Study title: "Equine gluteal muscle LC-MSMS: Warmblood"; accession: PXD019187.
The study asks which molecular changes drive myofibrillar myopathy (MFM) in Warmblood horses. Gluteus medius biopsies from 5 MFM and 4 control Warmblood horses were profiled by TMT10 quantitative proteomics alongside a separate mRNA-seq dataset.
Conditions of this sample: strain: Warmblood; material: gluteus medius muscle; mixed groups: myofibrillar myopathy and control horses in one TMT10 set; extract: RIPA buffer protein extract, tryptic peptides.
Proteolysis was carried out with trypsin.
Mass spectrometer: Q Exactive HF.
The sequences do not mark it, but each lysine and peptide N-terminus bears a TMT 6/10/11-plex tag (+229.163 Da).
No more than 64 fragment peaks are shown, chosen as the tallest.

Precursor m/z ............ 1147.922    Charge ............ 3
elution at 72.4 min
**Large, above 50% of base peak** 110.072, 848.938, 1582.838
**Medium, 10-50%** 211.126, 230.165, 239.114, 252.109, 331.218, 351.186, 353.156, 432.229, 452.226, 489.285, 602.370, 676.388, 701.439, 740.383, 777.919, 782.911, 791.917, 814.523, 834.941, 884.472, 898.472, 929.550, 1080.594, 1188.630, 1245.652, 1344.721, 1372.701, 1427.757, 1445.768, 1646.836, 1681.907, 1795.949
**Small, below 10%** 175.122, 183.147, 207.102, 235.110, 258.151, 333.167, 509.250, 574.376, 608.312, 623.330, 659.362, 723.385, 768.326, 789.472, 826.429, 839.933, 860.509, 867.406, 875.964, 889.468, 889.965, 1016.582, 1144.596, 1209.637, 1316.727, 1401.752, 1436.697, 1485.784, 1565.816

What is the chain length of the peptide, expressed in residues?
30 amino acid residues.

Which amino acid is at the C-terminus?
R (arginine).

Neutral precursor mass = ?
With 1.00728 as the proton mass, (m/z − 1.00728) × 3 = 3440.744 Da.

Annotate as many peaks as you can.
y1 175.122 | y6 740.383 | y10 1144.596 | y12 1436.697 | y14 1646.836 | b1 331.218 | b3 489.285 | b4 602.370 | b5 701.439 | b6 814.523 | b7 929.550 | b8 1016.582 | b10 1188.630 | b11 1245.652 | b12 1344.721 | b13 1445.768 | b14 1582.838 | b14++ 791.917 | b15++ 848.938 | b16 1795.949 | b16++ 898.472 | y6-CH4SO 676.388 | y7-CH4SO 789.472 | y8-CH4SO 860.509 | y10-CH4SO 1080.594 | y11-CH4SO 1209.637 | y12-CH4SO 1372.701 | y13-CH4SO 1485.784 | y15-CH4SO 1681.907 | b13-H2O 1427.757 | b14-H2O++ 782.911 | b15-H2O++ 839.933 | b16-H2O++ 889.468 | b16-NH3++ 889.965 | a4 574.376 | a12 1316.727 | TH internal 239.114 | HN internal 252.109 | THN internal 353.156 | VTHN internal 452.226 | Imm-H 110.072

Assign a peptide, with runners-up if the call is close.
TTGIVLDSGDGVTHNVPIYEGYALPHAIM(+15.99)R, near certain, 99%

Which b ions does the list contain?
b1, b3, b4, b5, b6, b7, b8, b10, b11, b12, b13, b14, b15 and b16.

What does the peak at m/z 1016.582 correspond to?
m/z 1016.582 represents b8, namely the first 8 residues (TTGIVLDS), charge 1+.